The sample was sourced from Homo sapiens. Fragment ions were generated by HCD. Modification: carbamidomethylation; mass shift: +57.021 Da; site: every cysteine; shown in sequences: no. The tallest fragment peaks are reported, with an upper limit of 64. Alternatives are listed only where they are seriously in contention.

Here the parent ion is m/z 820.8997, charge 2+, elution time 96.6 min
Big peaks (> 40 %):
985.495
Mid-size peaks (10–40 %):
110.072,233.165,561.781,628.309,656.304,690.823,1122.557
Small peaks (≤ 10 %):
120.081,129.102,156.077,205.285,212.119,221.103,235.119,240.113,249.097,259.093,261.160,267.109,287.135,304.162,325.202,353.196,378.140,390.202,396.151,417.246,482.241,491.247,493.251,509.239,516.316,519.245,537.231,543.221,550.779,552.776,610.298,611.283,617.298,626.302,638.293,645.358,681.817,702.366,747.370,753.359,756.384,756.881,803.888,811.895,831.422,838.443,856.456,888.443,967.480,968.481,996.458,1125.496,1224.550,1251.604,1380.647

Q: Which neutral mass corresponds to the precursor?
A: The value is 1639.785 Da, the product of (m/z − 1.00728) and 2.

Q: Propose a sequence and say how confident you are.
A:
  FLEEHPGGEEVLRE, 0.99

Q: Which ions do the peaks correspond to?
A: 110.07 is immonium H, 120.08 is immonium F, 233.17 is a2, 235.12 is int(HP), 249.10 is int(EH-H2O), 259.09 is int(EE), 261.16 is b2, 267.11 is int(EH), 287.14 is y2-NH3, 304.16 is y2, 378.14 is int(EEH-H2O), 390.20 is b3, 396.15 is int(EEH), 417.25 is y3, 491.25 is a4, 493.25 is y9²⁺, 509.24 is int(LEEH), 516.32 is y4, 519.25 is b4, 552.78 is y10-H2O²⁺, 561.78 is y10²⁺, 617.30 is y11-H2O²⁺, 626.30 is y11²⁺, 628.31 is a5, 638.29 is b5-H2O, 645.36 is y5, 656.30 is b5, 681.82 is y12-H2O²⁺, 690.82 is y12²⁺, 747.37 is b13²⁺, 753.36 is b6, 756.38 is y6-H2O, 811.90 is p-H2O²⁺, 831.42 is y7, 888.44 is y8, 967.48 is y9-H2O, 968.48 is y9-H2O M+1, 985.50 is y9, 1122.56 is y10, 1125.50 is b10, 1224.55 is b11, 1251.60 is y11, 1380.65 is y12

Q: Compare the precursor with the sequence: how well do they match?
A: Taking 820.8994 as the calculated m/z, the error equals +0.4 ppm.

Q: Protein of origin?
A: Cytochrome b5 (CYB5A, P00167), residues 40 to 53.

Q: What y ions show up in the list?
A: y2, y3, y4, y5, y7, y8, y9, y10, y11 and y12.

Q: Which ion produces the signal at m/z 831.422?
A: It is y7 at m/z 831.422: the last 7 residues (GEEVLRE), charge 1+.